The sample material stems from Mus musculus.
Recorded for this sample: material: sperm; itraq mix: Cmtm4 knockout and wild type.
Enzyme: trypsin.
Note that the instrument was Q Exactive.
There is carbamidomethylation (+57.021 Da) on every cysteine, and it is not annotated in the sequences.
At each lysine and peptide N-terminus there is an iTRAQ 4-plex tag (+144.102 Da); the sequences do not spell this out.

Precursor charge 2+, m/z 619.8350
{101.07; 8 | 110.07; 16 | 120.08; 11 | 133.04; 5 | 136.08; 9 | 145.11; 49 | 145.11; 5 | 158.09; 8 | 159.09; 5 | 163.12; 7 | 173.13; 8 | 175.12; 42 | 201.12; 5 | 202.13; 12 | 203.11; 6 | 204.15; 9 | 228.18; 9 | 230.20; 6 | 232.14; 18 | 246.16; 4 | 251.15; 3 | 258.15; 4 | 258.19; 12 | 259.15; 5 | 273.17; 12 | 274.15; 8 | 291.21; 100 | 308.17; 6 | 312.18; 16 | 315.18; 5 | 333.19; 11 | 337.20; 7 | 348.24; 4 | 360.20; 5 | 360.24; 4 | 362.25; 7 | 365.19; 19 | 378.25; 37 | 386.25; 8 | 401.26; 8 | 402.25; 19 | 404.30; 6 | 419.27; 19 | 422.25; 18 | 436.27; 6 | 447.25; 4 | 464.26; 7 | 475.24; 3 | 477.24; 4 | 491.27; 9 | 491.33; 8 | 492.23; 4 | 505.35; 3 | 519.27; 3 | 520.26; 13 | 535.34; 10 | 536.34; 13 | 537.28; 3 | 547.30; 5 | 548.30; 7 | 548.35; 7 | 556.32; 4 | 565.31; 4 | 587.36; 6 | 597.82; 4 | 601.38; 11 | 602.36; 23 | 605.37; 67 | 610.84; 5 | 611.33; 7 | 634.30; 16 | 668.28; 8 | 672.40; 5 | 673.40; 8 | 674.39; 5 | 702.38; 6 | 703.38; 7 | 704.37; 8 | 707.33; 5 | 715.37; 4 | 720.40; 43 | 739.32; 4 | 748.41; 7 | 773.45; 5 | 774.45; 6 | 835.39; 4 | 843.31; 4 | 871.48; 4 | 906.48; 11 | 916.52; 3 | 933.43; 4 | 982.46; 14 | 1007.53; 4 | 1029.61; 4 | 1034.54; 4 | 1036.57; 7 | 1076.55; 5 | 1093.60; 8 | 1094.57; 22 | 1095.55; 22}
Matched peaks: 291.21 y1 +K, 378.25 y2 +S, 491.33 y3 +L, 548.35 y4 +G, 605.37 y5 +G, 720.40 y6 +N[Deamidated], 906.48 y7 +W, 1007.53 y8 +T, 232.14 b1 +S, 333.19 b2 +T, 519.27 b3 +W, 634.30 b4 +N[Deamidated], 360.24 y2-H2O, 587.36 y5-H2O, 703.38 y6-NH3, 315.18 b2-H2O, 204.15 a1, 491.27 a3, 610.84 precursor-H2O++, 611.33 precursor-NH3++, 159.09 immonium W, 145.11 cleaved tag
Peptide matches:
- STWN[Deamidated]GGLSK (firm, 99%)
Molecular formula: C49[13C]6H87N13[15N]2O17; Theoretical neutral mass: 1237.6546 Da; Share of listed intensity explained: 40%; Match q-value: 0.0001; Protein: Fibrous sheath-interacting protein 2 (Fsip2, A2ARZ3); Residues: 453-461; Neutral mass: 1237.655 Da; Order not shown by the fragments: none